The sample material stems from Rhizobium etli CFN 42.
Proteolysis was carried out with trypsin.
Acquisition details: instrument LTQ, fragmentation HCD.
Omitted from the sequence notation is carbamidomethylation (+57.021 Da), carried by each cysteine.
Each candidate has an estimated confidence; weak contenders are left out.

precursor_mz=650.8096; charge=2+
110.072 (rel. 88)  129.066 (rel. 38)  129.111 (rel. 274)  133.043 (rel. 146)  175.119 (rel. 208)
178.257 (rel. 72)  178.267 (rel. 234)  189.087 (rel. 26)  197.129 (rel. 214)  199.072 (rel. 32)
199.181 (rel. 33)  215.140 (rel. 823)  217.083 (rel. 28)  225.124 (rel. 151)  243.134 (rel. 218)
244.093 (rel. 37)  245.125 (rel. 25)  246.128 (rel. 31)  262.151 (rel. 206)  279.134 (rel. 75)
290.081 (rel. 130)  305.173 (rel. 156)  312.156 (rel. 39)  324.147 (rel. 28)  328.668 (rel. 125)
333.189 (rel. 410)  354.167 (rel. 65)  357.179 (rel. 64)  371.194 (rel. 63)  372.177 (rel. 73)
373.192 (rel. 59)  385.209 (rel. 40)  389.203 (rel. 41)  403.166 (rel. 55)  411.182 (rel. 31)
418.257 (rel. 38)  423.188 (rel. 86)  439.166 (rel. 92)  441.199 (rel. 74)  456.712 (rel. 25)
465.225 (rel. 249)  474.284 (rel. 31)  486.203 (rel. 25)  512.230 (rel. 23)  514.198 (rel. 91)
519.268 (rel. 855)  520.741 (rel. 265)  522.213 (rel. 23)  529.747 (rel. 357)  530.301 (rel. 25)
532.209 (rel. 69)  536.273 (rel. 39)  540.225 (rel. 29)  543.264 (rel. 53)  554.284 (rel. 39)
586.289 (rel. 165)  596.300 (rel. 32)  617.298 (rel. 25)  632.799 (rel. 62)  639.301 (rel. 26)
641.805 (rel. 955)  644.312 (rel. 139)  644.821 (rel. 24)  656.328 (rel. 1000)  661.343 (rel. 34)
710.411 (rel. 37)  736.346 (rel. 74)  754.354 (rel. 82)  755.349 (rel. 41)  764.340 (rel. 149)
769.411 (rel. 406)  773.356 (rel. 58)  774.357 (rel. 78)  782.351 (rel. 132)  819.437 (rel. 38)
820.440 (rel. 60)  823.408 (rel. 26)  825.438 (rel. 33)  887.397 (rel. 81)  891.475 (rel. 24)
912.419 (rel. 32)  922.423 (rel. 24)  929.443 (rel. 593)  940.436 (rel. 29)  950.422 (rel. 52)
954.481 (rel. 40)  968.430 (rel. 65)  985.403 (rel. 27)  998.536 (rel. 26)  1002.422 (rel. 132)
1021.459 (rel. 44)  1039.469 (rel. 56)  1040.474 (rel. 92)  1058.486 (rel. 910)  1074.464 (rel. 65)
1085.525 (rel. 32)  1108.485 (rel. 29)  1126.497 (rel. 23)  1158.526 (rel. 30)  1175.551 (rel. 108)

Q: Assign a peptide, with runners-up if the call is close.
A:
- EIECLHWASR, 99%

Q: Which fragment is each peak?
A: H immonium at 110.07 | C(cam) immonium at 133.04 | y1 at 175.12 | a2 at 215.14 | b2-H2O at 225.12 | b2 at 243.13 | y2-NH3 at 245.13 | y2 at 262.15 | internal EC at 290.08 | internal HW at 324.15 | y5++ at 328.67 | y3 at 333.19 | b3-H2O at 354.17 | b3 at 372.18 | y6++ at 385.21 | internal IEC at 403.17 | internal CLH at 411.18 | y7-NH3++ at 456.71 | y7++ at 465.23 | b4-H2O at 514.20 | y4 at 519.27 | y8-H2O++ at 520.74 | y8++ at 529.75 | b4 at 532.21 | internal ECLH at 540.23 | y9++ at 586.29 | y5-NH3 at 639.30 | p-H2O++ at 641.81 | y5 at 656.33 | a6 at 754.35 | b6-H2O at 764.34 | y6 at 769.41 | b6 at 782.35 | y7-NH3 at 912.42 | y7 at 929.44 | a7 at 940.44 | b7-H2O at 950.42 | b7 at 968.43 | b8-H2O at 1021.46 | b8 at 1039.47 | y8-H2O at 1040.47 | y8 at 1058.49 | b9-H2O at 1108.49 | b9 at 1126.50

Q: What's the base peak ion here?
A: What appears at m/z 656.328 is y5, namely the last 5 residues (HWASR), charge 1+.

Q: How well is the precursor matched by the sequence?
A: The m/z should be 650.8088 in theory, so the error is +1.3 ppm.

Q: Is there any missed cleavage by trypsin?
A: Missed sites: 0.

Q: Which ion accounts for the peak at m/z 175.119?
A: m/z 175.119 is labelled y1, which refers to the last residue (R), charge 1+.